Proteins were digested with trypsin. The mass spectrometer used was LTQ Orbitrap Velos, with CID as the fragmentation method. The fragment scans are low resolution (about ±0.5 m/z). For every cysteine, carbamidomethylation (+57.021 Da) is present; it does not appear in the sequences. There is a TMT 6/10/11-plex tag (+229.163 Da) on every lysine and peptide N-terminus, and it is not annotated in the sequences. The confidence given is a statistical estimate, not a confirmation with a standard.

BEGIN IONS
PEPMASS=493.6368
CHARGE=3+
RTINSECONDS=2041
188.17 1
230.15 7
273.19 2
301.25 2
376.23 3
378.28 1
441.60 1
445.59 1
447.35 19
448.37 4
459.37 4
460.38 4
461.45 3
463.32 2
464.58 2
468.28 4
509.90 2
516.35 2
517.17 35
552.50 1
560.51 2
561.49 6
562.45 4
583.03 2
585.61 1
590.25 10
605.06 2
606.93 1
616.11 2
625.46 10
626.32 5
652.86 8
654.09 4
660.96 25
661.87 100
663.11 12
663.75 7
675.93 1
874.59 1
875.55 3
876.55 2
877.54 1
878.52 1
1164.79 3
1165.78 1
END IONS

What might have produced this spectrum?
* ACVKDAK 0.99

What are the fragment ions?
y1 376.23 | y2 447.35 | y2 M+1 448.37 | b4++ 459.37 | y4++ 460.38 | b5++ 517.17 | y6++ 590.25

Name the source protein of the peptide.
Uncharacterized protein (PECAL_1P07640, A0A8J2WRI8), residues 37 to 43.

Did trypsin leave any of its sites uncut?
Cleavage did not occur after K4; the total is 1.